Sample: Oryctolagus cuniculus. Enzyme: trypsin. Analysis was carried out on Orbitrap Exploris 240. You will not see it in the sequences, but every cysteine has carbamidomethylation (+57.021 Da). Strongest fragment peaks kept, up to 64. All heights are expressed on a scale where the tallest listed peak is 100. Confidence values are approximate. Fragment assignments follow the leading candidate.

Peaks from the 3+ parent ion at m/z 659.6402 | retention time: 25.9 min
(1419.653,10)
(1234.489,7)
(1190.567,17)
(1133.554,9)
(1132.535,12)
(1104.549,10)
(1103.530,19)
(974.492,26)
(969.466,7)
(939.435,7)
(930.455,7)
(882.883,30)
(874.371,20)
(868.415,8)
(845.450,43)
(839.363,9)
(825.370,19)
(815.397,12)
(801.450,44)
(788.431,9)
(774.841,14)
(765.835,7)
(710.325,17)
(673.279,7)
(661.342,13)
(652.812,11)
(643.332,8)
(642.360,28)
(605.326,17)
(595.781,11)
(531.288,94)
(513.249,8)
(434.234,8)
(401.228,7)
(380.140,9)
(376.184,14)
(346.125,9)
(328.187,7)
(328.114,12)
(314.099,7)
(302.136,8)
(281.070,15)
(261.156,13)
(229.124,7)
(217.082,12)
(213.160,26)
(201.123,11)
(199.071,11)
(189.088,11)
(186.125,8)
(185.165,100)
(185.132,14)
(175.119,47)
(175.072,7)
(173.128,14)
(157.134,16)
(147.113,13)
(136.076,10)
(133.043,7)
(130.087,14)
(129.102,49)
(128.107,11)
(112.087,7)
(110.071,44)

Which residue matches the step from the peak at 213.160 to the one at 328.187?
Gap of 115.027 observed, consistent with residue mass 115.027 for aspartate (D).

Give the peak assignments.
ion	m/z
y1 +R	175.119
y4 +SAT	434.234
y5 +P	531.288
y7 +KE	788.431
y8 +G	845.450
y9 +E	974.492
y10 +E	1103.530
y11 +S	1190.567
y11 2+	595.781
y12 2+ +N	652.812
y13 +N[Deamidated]	1419.653
y13 2+	710.325
y14 2+ +E	774.841
y15 2+ +T	825.370
y16 2+ +D	882.883
y17 2+ +L	939.435
b2 +VL	213.160
b3 +D	328.187
b8	874.371
y14-H2O 2+	765.835
a2	185.165
internal GK	186.125
internal DT-CO	189.088
internal DT-H2O	199.071
internal DT	217.082
internal DTE-H2O	328.114
internal DTE	346.125
imm(R-NH3)	112.087

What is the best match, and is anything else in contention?
VLDTEN[Deamidated]NSEEGKEPSATR (90%) or VLDTENN[Deamidated]SEEGKEPSATR (10%)

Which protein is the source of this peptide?
Actin cross-linking family 7 (MACF1, A0A5F9DUI0), residues 3971 to 3988.